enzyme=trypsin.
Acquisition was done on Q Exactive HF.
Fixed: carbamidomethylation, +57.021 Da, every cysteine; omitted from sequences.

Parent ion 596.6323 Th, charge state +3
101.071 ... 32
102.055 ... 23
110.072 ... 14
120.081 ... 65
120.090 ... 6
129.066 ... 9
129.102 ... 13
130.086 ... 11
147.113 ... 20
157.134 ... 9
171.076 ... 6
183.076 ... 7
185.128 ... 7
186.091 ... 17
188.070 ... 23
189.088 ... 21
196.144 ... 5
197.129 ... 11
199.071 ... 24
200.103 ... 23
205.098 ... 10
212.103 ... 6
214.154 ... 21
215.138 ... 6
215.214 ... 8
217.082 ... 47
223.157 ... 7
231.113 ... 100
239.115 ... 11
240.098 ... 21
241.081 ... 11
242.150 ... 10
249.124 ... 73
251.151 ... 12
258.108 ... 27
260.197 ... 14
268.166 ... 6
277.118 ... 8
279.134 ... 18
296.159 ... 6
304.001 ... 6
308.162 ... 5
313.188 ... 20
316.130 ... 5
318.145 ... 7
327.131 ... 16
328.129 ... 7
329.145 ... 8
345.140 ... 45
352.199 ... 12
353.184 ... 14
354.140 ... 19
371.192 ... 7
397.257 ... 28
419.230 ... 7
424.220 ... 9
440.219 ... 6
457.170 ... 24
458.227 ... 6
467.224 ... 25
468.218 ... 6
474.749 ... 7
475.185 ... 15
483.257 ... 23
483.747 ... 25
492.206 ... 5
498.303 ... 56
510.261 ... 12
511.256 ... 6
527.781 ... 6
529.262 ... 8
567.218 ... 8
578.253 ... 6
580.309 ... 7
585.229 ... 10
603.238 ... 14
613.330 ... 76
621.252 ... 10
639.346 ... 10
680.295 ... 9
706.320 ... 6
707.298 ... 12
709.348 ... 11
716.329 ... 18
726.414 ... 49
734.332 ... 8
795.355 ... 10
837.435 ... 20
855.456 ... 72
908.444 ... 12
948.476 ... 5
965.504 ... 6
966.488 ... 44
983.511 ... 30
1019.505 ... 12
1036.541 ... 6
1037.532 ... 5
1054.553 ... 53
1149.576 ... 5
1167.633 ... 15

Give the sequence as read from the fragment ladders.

Precursor m/z 596.6323, charge 3+, neutral mass 1786.875 Da.

The y series goes from the C-terminus, and its starting value is water plus a proton (19.018):
y1 147.113: +128.095 = K
y2 260.197: +113.084 = L/I
y3 397.257: +137.060 = H
y4 498.303: +101.046 = T
y5 613.330: +115.027 = D
y6 726.414: +113.084 = L/I
y7 855.456: +129.042 = E
y8 983.511: +128.055 = Q
y9 1054.553: +71.042 = A
y10 1167.633: +113.080 = L/I
From the last y ion to the intact peptide (MH+): 620.25 = a stretch that the mass alone does not identify

The b series goes from the N-terminus, and its starting value is a proton (1.007):
b2 277.118: +276.111 = a gap that could be E + F
b(n) 621.252: +344.134 = a stretch that the mass alone does not identify
b(n) 734.332: +113.080 = L/I

That gives [276.111][344.134]LAQELDTHLK; these steps do not settle the rest. Each L may be isoleucine.

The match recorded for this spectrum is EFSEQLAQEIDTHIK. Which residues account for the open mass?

276.111 Da is EF, whose residues add up to 276.111.
344.134 Da is SEQ, whose residues add up to 344.133.
The peptide's calculated mass is 1786.874 Da.

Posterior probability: 99%
Fragment annotation: 101.07: immonium Q, 102.06: a1, 110.07: immonium H, 120.08: immonium F, 129.10: y1-H2O, 130.09: y1-NH3, 147.11: y1, 157.13: LA-CO internal, 185.13: LA internal, 189.09: SE-CO internal, 199.07: SE-H2O internal, 200.10: AQ internal, 214.15: QL-CO internal, 217.08: SE internal, 223.16: HI-CO internal, 239.12: TH internal, 240.10: EQ-H2O internal, 242.15: QL internal, 249.12: a2, 251.15: HI internal, 258.11: EQ internal, 260.20: y2, 277.12: b2, 313.19: QLA internal, 327.13: SEQ-H2O internal, 329.15: AQE internal, 345.14: SEQ internal, 352.20: THI internal, 353.18: EQL-H2O internal, 354.14: DTH internal, 371.19: EQL internal, 397.26: y3, 419.23: y7-H2O^2, 458.23: SEQL internal, 467.22: IDTH internal, 475.19: b4-H2O, 483.26: y8-H2O^2, 483.75: y8-NH3^2, 492.21: FSEQ internal, 498.30: y4, 527.78: y9^2, 603.24: b5-H2O, 613.33: y5, 621.25: b5, 639.35: y11-H2O^2, 716.33: b6-H2O, 726.41: y6, 734.33: b6, 855.46: y7, 965.50: y8-H2O, 966.49: y8-NH3, 983.51: y8, 1036.54: y9-H2O, 1037.53: y9-NH3, 1054.55: y9, 1167.63: y10